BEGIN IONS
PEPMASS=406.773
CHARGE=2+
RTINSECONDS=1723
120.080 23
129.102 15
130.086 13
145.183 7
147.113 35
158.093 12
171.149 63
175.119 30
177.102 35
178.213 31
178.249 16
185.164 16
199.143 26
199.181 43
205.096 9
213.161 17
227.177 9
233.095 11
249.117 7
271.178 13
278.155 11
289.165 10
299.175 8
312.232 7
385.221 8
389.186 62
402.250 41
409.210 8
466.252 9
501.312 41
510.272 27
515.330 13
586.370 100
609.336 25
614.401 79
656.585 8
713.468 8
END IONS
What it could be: {"VVIVLGGR": "almost certain"}
Modified residues: none
Elemental formula: C37H69N11O9
Calculated monoisotopic mass: 811.5280 Da
Share of listed intensity explained: 36%
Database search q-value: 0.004
From protein: Uncharacterized protein (I4F81_008511, A0ACC3C7B1)
Location: 10-17
Neutral mass: 811.531 Da
Residues the ladder does not order: none
Ions assigned: {"y1-NH3": 158.09, "a2": 171.15, "y1": 175.12, "b2": 199.14, "y3": 289.17, "b3": 312.23, "y4-NH3": 385.22, "y4": 402.25, "y5": 501.31, "y6": 614.40, "y7": 713.47}

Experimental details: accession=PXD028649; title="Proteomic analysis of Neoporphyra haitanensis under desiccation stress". organism=Pyropia haitanensis. Recorded for this sample: material: thalli; treatment: hydrated (control). Proteins were proteolysed with trypsin. Recorded with HCD fragmentation (instrument: Orbitrap Fusion Lumos).